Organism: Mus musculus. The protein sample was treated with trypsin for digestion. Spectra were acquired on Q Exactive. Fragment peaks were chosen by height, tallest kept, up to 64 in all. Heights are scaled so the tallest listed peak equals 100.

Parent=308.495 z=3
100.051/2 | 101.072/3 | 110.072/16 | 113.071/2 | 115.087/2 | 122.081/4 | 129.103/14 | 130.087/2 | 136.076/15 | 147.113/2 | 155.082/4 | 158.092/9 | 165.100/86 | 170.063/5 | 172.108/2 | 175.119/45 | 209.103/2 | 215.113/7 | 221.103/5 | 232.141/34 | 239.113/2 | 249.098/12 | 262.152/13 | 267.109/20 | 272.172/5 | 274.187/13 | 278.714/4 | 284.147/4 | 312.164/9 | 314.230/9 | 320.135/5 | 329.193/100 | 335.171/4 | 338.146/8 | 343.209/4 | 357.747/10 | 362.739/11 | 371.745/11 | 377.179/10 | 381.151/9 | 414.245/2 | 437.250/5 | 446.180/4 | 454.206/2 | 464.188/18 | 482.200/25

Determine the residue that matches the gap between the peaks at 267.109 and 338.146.
Spacing 71.037 -> alanine (A), residue mass 71.037.

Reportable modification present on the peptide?
No modifications to list.

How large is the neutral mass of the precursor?
In daltons, 922.463, from (m/z − 1.00728) × 3.

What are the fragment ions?
immonium H = 110.072, internal PG = 155.082, y1-NH3 = 158.092, y3++ = 165.100, y1 = 175.119, internal HA = 209.103, y2-NH3 = 215.113, y2 = 232.141, a2 = 239.113, b2-H2O = 249.098, b2 = 267.109, y3-NH3 = 312.164, b3-H2O = 320.135, y3 = 329.193, b3 = 338.146, a5 = 454.206, b5-H2O = 464.188, b5 = 482.200

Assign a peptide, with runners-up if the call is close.
EHASGLPGR, 99%

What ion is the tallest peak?
The annotation at m/z 329.193 is y3, which stands for the last 3 residues (PGR), charge 1+.

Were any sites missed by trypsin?
No.